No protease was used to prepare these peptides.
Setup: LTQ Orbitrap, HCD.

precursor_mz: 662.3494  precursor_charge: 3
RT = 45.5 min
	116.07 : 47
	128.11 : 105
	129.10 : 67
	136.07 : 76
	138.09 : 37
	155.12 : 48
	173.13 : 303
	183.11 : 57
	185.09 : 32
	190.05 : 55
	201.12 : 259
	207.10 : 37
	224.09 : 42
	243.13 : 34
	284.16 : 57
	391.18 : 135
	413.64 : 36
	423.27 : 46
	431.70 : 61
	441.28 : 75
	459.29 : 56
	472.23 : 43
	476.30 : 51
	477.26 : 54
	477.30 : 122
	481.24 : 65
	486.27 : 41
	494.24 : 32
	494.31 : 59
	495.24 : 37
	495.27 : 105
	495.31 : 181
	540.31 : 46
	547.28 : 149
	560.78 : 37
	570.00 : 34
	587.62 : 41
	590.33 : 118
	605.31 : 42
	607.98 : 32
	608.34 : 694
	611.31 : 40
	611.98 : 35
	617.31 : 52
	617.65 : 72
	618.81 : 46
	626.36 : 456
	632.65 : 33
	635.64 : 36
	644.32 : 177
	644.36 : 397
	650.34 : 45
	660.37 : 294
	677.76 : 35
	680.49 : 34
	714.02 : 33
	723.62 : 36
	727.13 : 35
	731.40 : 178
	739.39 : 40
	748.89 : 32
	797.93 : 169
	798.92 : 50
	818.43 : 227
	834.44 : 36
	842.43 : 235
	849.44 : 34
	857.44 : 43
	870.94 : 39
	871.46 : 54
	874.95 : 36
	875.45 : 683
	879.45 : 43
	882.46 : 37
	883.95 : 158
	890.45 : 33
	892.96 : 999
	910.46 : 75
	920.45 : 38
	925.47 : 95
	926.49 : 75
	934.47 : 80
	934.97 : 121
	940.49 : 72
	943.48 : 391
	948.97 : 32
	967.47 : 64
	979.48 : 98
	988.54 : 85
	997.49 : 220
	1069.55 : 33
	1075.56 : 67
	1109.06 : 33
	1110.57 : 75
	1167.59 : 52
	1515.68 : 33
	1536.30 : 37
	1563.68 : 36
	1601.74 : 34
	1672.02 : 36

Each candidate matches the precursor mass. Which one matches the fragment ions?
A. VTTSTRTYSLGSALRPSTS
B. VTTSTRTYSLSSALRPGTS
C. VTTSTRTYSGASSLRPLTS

The answer is A. In terms of matched b and y ions, the counts are 20 for A, 13 for B and 11 for C.

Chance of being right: 0.99
Explained peaks:
- 207.10: y2
- 391.18: y4
- 547.28: y5
- 660.37: y6
- 731.40: y7
- 818.43: y8
- 875.45: y9
- 988.54: y10
- 1075.56: y11
- 798.92: y15++
- 842.43: y16++
- 892.96: y17++
- 943.48: y18++
- 201.12: b2
- 910.46: b8
- 997.49: b9
- 1110.57: b10
- 1167.59: b11
- 797.93: b15++
- 940.49: b18++
- 857.44: y9-H2O
- 739.39: y14-H2O++
- 883.95: y17-H2O++
- 934.47: y18-H2O++
- 934.97: y18-NH3++
- 183.11: b2-H2O
- 284.16: b3-H2O
- 472.23: b5-H2O
- 979.48: b9-H2O
- 618.81: b12-H2O++
- 173.13: a2
- 882.46: a8
- 185.09: int(PS)
- 136.07: imm Y